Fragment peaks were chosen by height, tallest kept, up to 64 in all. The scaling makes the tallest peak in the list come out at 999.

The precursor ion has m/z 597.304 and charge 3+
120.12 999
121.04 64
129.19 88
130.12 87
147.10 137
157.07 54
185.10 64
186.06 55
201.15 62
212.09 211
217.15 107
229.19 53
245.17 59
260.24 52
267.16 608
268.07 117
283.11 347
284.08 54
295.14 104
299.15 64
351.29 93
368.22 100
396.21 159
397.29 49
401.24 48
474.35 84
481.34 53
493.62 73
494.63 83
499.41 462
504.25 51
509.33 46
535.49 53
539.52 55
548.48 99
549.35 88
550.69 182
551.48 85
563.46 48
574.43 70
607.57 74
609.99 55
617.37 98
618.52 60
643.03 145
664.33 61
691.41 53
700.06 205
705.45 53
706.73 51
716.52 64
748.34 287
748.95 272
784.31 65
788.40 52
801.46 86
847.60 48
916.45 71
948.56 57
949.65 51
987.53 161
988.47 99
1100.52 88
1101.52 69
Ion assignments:
m/z 147.10: y1
m/z 260.24: y2
m/z 549.35: y5
m/z 664.33: y6
m/z 801.46: y7
m/z 916.45: y8
m/z 987.53: y9
m/z 494.63: y9++
m/z 1100.52: y10
m/z 550.69: y10++
m/z 643.03: y12++
m/z 700.06: y13++
m/z 748.34: y14++
m/z 499.41: y14+++
m/z 548.48: y15+++
m/z 295.14: b2
m/z 129.19: y1-H2O
m/z 267.16: a2
m/z 120.12: imm(F)
m/z 988.47: y9 isotope
m/z 1101.52: y10 isotope
ID: FFPNAILADHDMSAIK (0.99)
Mods: none
Molecular formula: C82H124N20O23S
Calculated mass: 1788.8869 Da
Bonds covered: 12 of 15
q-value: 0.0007
Neutral mass: 1788.890 Da

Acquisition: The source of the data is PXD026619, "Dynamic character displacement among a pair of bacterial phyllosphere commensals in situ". Species listed for the study: Rhizobium sp. Leaf68 and Sphingomonas sp. Leaf257. Digested with trypsin. Note that the data were acquired on Orbitrap Fusion with HCD fragmentation. Low-resolution MS/MS; allow 0.5 m/z on fragment masses.